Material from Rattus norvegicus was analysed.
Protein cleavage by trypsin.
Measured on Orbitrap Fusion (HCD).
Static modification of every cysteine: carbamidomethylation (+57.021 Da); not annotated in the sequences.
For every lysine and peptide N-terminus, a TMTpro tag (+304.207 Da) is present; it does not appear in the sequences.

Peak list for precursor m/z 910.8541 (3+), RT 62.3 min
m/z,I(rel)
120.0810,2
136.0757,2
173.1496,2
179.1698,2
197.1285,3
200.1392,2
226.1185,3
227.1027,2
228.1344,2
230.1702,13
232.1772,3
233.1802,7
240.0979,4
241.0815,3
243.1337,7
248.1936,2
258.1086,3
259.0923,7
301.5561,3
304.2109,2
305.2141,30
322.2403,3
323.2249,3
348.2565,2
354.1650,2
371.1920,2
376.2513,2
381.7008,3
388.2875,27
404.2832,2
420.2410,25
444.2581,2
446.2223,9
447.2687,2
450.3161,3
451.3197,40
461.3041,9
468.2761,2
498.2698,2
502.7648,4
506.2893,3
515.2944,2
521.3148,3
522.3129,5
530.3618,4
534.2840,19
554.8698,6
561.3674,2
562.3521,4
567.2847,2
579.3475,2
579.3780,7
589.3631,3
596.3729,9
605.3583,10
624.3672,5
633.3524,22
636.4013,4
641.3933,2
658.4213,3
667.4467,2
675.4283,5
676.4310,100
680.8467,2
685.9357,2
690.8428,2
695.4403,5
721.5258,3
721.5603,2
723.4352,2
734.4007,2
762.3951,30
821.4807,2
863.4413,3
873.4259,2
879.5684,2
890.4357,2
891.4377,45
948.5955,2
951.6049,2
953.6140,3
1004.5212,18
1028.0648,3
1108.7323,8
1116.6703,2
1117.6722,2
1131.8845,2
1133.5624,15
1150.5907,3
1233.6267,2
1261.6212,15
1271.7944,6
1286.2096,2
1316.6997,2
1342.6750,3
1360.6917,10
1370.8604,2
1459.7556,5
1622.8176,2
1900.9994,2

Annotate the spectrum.
451.32,y1 +K
579.38,y2 +Q
676.43,y3 +P
1108.73,y4 +K
554.87,y4^2
1271.79,y5 +Y
636.40,y5^2
1370.86,y6 +V
685.94,y6^2
420.24,b1 +D
534.28,b2 +N
633.35,b3 +V
762.40,b4 +E
891.44,b5 +E
1004.52,b6 +L
1133.56,b7 +E
1261.62,b8 +Q
1360.69,b9 +V
1459.76,b10 +V
1622.82,b11 +Y
1028.06,b12^2 +K
561.37,y2-H2O
562.35,y2-NH3
658.42,y3-H2O
873.43,b5-H2O
1342.68,b9-H2O
506.29,a2
605.36,a3
734.40,a4
863.44,a5
1233.63,a8
200.14,QV-CO internal
226.12,PQ internal
228.13,QV internal
240.10,EQ-H2O internal
241.08,EE-H2O internal
243.13,EL internal
258.11,EQ internal
259.09,EE internal
371.19,LEQ internal
530.36,KP internal
596.37,YK internal
695.44,VYK internal
821.48,YKPQ internal
136.08,Imm-Y
305.21,tag ion

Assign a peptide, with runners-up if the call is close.
1. DNVEELEQVVYKPQK | 0.99

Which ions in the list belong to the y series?
y1, y2, y3, y4, y5 and y6.

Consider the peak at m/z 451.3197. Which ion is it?
mz=451.3197; ion=y1; description=the last residue (K), charge 1+